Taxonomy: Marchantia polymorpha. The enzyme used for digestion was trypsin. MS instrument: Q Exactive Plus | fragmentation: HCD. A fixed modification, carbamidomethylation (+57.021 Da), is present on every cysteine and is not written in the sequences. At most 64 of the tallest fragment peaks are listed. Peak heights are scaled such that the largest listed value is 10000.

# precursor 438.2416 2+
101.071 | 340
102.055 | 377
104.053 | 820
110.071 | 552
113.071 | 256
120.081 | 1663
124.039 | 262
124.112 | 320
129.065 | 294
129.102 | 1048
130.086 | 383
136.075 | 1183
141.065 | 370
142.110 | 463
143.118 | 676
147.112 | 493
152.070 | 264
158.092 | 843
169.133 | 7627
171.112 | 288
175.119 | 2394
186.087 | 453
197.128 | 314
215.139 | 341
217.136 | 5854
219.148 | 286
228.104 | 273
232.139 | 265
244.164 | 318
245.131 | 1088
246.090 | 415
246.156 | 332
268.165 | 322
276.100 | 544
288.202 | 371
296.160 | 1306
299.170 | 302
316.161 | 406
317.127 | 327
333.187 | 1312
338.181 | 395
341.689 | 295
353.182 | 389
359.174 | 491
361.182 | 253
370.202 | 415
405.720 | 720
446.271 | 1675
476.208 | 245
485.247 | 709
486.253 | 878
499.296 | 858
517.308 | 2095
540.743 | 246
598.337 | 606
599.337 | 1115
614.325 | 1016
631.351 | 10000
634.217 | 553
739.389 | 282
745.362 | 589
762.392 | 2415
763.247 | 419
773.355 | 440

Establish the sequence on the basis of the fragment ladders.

At charge 2+, a precursor m/z of 438.2416 gives a neutral mass of 874.469 Da.

y-ion ladder, read starting at the C-terminus, from H2O plus a proton (19.018):
y1 175.119: +156.101 = R
y2 246.156: +71.037 = A
y3 333.187: +87.031 = S
y4 446.271: +113.084 = L/I
y5 517.308: +71.037 = A
y6 631.351: +114.043 = N
y7 762.392: +131.041 = M
MH+ exceeds the last y ion by 113.08, corresponding to L/I

Beginning at a proton (1.007), read the b ions from the N-terminus:
b2 245.131: +244.124 = a gap that may be F + P, or L/I + M (this step gives no order)
b3 359.174: +114.043 = N

Matched peptide: LMNALSAR. Calculated mass: 874.469 Da. The masses do not tell L from I, so that choice is not read from the ladders.

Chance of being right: 99%
Marked peaks: {"175.119": "y1", "246.156": "y2", "333.187": "y3", "446.271": "y4", "517.308": "y5", "631.351": "y6", "762.392": "y7", "245.131": "b2", "359.174": "b3", "158.092": "y1-NH3", "316.161": "y3-NH3", "499.296": "y5-H2O", "614.325": "y6-NH3", "745.362": "y7-NH3", "217.136": "a2", "186.087": "internal NA", "246.090": "internal MN", "299.170": "internal NAL", "317.127": "internal MNA", "104.053": "imm. M"}